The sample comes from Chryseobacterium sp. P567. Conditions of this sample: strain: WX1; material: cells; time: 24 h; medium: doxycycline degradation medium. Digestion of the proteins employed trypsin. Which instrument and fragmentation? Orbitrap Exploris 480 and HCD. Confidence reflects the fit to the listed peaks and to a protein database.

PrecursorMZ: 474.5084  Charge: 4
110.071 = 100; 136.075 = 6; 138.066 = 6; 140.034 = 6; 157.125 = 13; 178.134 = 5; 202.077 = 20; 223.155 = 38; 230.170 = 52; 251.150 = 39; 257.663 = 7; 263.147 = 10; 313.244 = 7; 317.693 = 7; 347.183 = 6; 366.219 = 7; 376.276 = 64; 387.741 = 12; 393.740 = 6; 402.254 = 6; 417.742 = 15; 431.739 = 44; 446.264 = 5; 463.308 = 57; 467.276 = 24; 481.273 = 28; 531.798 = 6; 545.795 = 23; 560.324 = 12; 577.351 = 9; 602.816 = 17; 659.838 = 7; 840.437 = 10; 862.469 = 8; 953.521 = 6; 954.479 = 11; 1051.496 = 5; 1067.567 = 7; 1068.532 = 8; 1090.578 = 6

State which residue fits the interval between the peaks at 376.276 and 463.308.
The peaks are 87.032 apart, matching serine (S) with residue mass 87.032.

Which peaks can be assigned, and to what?
110.071,immonium H
223.155,a(2)
230.170,intact tag
251.150,b(2)
317.693,b(5)++
347.183,b(3)-H2O
366.219,b(6)++
376.276,y(1)
431.739,b(7)++
463.308,y(2)
481.273,b(8)++
545.795,b(9)++
560.324,y(3)-NH3
577.351,y(3)
602.816,b(10)++
659.838,b(11)++
862.469,b(7)
1090.578,b(9)

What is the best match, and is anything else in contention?
HLNLRPMVENNNSK[TMT6plex] 99%

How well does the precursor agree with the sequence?
Calculation gives m/z 474.5084, hence an error of -0.1 ppm.

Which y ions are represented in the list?
y1, y2 and y3.